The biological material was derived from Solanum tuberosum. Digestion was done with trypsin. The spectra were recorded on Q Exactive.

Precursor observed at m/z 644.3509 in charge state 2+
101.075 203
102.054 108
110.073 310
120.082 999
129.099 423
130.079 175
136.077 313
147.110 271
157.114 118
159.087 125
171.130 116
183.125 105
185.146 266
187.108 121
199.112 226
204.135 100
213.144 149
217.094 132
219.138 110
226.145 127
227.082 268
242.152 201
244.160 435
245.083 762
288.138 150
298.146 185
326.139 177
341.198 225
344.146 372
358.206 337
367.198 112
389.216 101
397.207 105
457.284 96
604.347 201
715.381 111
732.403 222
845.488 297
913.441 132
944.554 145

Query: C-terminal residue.
Lysine, K.

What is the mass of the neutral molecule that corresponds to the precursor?
Using (m/z − 1.00728) × 2, the mass is 1286.687 Da.

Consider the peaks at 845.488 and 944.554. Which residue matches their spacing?
Peak-to-peak difference 99.066; matches valine (V), residue mass 99.068.

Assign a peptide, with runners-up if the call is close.
EDVVIQFVNPK (prob. 0.99)

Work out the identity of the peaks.
102.05 [a1], 120.08 [imm(F)], 326.14 [b3-H2O], 344.15 [b3], 358.21 [y3], 389.22 [internal IQF], 457.28 [y4], 604.35 [y5], 715.38 [y6-NH3], 732.40 [y6], 845.49 [y7], 944.55 [y8]